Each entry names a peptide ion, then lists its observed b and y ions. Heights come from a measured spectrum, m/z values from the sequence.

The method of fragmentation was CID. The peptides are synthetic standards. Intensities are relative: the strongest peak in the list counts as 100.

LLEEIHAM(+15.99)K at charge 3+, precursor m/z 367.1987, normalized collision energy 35
147.113 4 y1
147.578 4 y2^2+
183.096 1 y3^2+
227.175 100 b2
251.626 9 y4^2+
294.148 4 y2
356.218 4 b3
368.205 1 b6^2+
372.689 12 y6^2+
403.724 1 b7^2+
477.242 2 b8^2+
485.261 14 b4
502.244 12 y4
598.345 1 b5
615.328 9 y5
744.371 5 y6
806.441 1 b7
873.413 1 y7

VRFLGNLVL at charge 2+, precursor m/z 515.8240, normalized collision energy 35
231.170 4 y2
256.177 1 b2
287.179 1 b5^2+
344.200 1 b6^2+
344.254 1 y3
400.742 21 b7^2+
403.245 1 b3
450.277 100 b8^2+
458.297 1 y4
466.290 1 y8^2+
516.329 1 b4
573.351 1 b5
628.403 1 y6
687.394 2 b6
775.471 1 y7
800.478 28 b7
899.546 9 b8
931.572 1 y8

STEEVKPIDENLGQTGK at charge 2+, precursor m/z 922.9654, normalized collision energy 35
305.182 2 y3
318.130 1 b3
423.719 1 y8^2+
433.241 1 y4
447.172 9 b4
481.233 1 y9^2+
490.262 5 y5
500.253 1 b9^2+
546.241 8 b5
586.301 2 y11^2+
603.346 3 y6
650.349 8 y12^2+
674.336 1 b6
678.338 1 b12^2+
699.883 3 y13^2+
706.849 1 b13^2+
717.389 5 y7
764.404 3 y14^2+
771.388 1 b7
821.402 1 b15^2+
828.926 4 y15^2+
846.432 18 y8
849.913 1 b16^2+
879.449 1 y16^2+
884.472 3 b8
961.458 8 y9
999.499 11 b9
1074.543 3 y10
1128.542 2 b10
1171.595 100 y11
1242.585 1 b11
1299.690 17 y12
1355.669 3 b12
1398.759 3 y13
1412.690 1 b13
1527.801 1 y14
1540.749 2 b14
1641.797 1 b15
1656.844 1 y15
1698.818 1 b16

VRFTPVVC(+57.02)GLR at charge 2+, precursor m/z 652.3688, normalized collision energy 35
256.177 15 b2
288.203 1 y2
301.176 1 b5^2+
302.665 1 y5^2+
345.224 5 y3
352.200 1 y6^2+
400.245 3 b7^2+
400.726 5 y7^2+
403.245 5 b3
451.250 1 y8^2+
480.260 1 b8^2+
504.293 10 b4
505.255 14 y4
508.771 3 b9^2+
524.784 1 y9^2+
565.313 2 b10^2+
601.346 2 b5
602.835 12 y10^2+
604.324 13 y5
700.414 17 b6
703.392 5 y6
799.482 31 b7
800.445 100 y7
901.492 34 y8
959.513 12 b8
1016.535 17 b9
1048.561 100 y9
1129.619 30 b10

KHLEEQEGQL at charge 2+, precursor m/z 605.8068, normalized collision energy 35
260.160 1 y2
266.161 4 b2
317.182 2 y3
319.169 1 b5^2+
379.245 8 b3
383.198 1 b6^2+
446.225 2 y4
447.719 3 b7^2+
476.230 4 b8^2+
508.288 8 b4
540.259 100 b9^2+
574.283 7 y5
637.330 8 b5
703.326 5 y6
765.389 10 b6
832.368 5 y7
894.432 14 b7
945.452 4 y8
951.453 8 b8
1079.512 2 b9
1082.511 1 y9

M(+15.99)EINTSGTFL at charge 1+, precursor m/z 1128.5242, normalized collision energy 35
380.218 1 y3
390.169 16 b3
437.239 1 y4
504.212 20 b4
524.271 5 y5
605.260 30 b5
625.319 13 y6
692.292 18 b6
739.362 36 y7
749.313 10 b7
850.361 40 b8
852.446 18 y8
981.489 2 y9
997.430 100 b9

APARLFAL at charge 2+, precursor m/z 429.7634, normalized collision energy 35
132.102 26 y1
169.097 6 b2
203.139 29 y2
240.134 2 b3
255.163 1 b5^2+
310.200 1 y5^2+
328.698 18 b6^2+
350.207 39 y3
364.216 100 b7^2+
394.245 89 y7^2+
396.235 8 b4
463.292 3 y4
509.319 15 b5
619.393 4 y5
656.388 59 b6
690.430 22 y6
727.425 85 b7
787.482 3 y7

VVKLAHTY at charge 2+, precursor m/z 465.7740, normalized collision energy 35
182.081 19 y1
199.144 28 b2
246.116 1 y4^2+
256.184 1 b5^2+
283.129 33 y2
324.713 6 b6^2+
327.239 6 b3
366.706 94 y6^2+
375.237 64 b7^2+
416.240 21 y7^2+
420.188 19 y3
440.323 18 b4
491.225 17 y4
511.360 11 b5
604.309 40 y5
648.419 40 b6
732.404 100 y6
749.467 9 b7
831.472 5 y7

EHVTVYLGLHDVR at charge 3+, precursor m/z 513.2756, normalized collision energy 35
175.119 3 y1
195.111 1 y3^2+
234.116 1 b4^2+
263.640 10 y4^2+
267.109 11 b2
274.187 95 y2
283.650 1 b5^2+
320.182 7 y5^2+
348.693 35 y6^2+
365.182 1 b6^2+
366.177 11 b3
389.214 7 y3
405.235 9 y7^2+
421.724 1 b7^2+
450.235 3 b8^2+
467.225 1 b4
486.767 48 y8^2+
506.777 1 b9^2+
526.273 16 y4
536.301 23 y9^2+
566.293 6 b5
575.306 2 b10^2+
586.825 54 y10^2+
632.820 26 b11^2+
636.359 100 y11^2+
682.354 1 b12^2+
696.379 21 y6
704.888 1 y12^2+
729.357 3 b6
809.463 4 y7
842.441 1 b7
899.462 13 b8
972.526 3 y8
1012.546 1 b9
1071.595 1 y9
1172.642 1 y10